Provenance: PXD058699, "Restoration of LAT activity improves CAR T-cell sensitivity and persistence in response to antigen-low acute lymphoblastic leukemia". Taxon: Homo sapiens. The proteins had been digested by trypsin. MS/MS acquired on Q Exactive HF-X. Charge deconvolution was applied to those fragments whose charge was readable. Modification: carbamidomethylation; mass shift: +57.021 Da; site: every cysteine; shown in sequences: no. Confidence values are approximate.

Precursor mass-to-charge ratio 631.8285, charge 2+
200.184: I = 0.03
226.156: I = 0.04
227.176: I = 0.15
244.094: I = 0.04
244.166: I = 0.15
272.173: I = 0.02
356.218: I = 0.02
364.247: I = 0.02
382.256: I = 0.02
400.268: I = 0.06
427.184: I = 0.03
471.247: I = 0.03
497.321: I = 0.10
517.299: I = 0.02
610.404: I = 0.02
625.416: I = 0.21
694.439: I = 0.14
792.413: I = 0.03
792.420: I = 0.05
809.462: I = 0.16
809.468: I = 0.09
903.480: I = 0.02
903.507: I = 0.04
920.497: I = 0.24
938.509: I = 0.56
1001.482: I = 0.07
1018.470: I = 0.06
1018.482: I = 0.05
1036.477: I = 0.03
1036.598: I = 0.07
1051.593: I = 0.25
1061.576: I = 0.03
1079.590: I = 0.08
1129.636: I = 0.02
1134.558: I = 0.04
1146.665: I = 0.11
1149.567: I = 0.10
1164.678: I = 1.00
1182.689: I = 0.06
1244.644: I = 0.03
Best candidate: LLEDS(ph)PKRPK, 99%
PTMs: phosphorylation on S5; Molecular formula: C52H92N15O19P; Precursor mass error: -0.6 ppm; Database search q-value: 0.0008; Protein match: Hepatoma-derived growth factor (HDGF, P51858); Protein's organism: Homo sapiens; Termini: one end was not made by the enzyme; Order not fixed by the main ion series: P6-K7, P9-K10
Marked peaks: 244.166 -> y2 +PK | 400.268 -> y3 +R | 625.416 -> y5 +PK | 792.413 -> y6 +S(ph) | 1036.477 -> y8 +ED | 1149.567 -> y9 +L | 227.176 -> b2 +LL | 356.218 -> b3 +E | 471.247 -> b4 +D | 226.156 -> y2-18 | 382.256 -> y3-18 | 694.439 -> y6-98 | 809.462 -> y7-98 | 938.509 -> y8-98 | 1018.470 -> y8-18 | 1051.593 -> y9-98 | 1001.482 -> b8-18